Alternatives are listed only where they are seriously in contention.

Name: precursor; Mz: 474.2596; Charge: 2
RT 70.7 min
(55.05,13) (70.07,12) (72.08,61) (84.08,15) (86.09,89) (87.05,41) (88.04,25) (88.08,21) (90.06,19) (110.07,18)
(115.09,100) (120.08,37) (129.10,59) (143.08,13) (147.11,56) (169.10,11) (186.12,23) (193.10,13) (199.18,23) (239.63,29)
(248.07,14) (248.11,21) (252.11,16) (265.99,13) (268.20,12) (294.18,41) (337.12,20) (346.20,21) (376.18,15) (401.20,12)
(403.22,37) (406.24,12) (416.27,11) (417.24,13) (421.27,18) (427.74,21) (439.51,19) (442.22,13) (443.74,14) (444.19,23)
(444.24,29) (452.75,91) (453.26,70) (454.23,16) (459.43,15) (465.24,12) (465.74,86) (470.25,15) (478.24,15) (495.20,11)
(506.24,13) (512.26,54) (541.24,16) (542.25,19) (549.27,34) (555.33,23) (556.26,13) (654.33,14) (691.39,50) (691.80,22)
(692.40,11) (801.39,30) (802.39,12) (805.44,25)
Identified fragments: 72.08 is Imm-V | 86.09 is Imm-L/I | 87.05 is Imm-N | 110.07 is Imm-H | 115.09 is a1 | 120.08 is Imm-F | 129.10 is y1-H2O | 143.08 is b1 | 147.11 is y1 | 252.11 is int NH | 294.18 is y2 | 346.20 is y5(2+) | 376.18 is b3-H2O | 401.20 is b6(2+) | 403.22 is y6(2+) | 465.24 is precursor-H2O(2+) | 465.74 is precursor-NH3(2+) | 512.26 is int NHFL | 541.24 is b4 | 654.33 is b5 | 691.39 is y5 | 801.39 is b6 | 805.44 is y6
Best match: (carb)-VNHFLFK, probability 65%
Precursor neutral mass: 946.505 Da

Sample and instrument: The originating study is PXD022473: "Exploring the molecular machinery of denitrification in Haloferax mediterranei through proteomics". The sample comes from Haloferax mediterranei ATCC 33500. Sample conditions: strain: R-4 (ATCC 33500); material: membrane fraction (detergent micelles); genotype: wild type; treatment: anaerobic with 50 mM nitrate (denitrifying); time: 6 days anaerobic incubation; medium: 20% salt water with 0.5% yeast extract; extract: Triton X-100 solubilised membrane proteins; method: reversed-phase peptide LC, positive ESI QTOF, Auto MS/MS. Proteins were subjected to digestion with trypsin. The experiment used CID for fragmentation.